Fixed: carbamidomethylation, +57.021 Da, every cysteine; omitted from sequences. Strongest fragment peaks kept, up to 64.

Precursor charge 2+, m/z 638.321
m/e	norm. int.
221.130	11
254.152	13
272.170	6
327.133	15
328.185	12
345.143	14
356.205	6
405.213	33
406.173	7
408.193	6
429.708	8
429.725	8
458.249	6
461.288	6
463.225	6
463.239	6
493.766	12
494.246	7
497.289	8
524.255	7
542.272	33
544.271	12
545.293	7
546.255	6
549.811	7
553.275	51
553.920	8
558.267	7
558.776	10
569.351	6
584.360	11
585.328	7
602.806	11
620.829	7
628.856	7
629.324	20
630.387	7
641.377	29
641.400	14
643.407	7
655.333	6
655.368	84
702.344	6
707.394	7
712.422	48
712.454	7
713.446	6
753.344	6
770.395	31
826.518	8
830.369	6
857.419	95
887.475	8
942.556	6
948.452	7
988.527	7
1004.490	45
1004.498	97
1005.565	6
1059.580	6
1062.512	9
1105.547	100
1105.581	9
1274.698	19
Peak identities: 254.152: b3-H2O, 328.185: y5++, 405.213: y3, 463.225: internal-FSDL, 524.255: y4-H2O, 542.272: y4, 544.271: y9-H2O++, 553.275: y9++, 602.806: y10++, 629.324: precursor-H2O++, 655.368: y5, 770.395: y6, 857.419: y7, 1004.490: y8, 1105.547: y9
Sequences that fit:
#1 AVTFSDLHTER 0.99
Modified residues: none
Matched intensity: 51%

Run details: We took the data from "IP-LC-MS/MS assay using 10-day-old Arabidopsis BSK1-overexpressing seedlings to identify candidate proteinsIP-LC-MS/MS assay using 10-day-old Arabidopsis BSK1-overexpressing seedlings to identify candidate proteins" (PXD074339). The sample is from Arabidopsis thaliana. The study seeks proteins that interact with the kinase BSK1 in Arabidopsis. Sample details: material: seedlings; time: 10 days; extract: anti-GFP immunoprecipitation. Proteins were proteolysed with trypsin. Recorded with CID fragmentation (instrument: timsTOF Pro).